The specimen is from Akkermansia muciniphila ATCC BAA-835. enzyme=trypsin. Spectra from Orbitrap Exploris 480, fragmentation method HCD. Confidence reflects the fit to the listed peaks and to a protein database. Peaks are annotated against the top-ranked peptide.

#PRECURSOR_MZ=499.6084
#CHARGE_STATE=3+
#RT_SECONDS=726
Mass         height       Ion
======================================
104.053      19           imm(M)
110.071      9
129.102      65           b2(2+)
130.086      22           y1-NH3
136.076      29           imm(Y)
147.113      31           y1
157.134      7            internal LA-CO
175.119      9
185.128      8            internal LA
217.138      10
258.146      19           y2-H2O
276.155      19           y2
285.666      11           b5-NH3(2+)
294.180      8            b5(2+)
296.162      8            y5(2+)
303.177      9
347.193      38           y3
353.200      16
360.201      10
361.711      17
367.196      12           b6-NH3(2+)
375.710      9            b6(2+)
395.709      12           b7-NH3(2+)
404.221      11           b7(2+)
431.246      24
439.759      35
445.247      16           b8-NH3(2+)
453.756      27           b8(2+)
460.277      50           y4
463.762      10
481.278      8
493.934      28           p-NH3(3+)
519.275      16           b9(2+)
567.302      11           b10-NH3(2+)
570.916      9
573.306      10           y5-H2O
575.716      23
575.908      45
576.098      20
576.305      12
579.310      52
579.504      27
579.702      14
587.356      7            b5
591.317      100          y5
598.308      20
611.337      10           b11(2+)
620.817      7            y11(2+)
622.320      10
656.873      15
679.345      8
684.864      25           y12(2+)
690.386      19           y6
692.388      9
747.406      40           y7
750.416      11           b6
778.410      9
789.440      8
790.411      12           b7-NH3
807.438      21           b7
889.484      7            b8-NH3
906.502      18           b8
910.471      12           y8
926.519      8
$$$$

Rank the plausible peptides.
KKKSDYGVMLAEK
Match probability: 0.99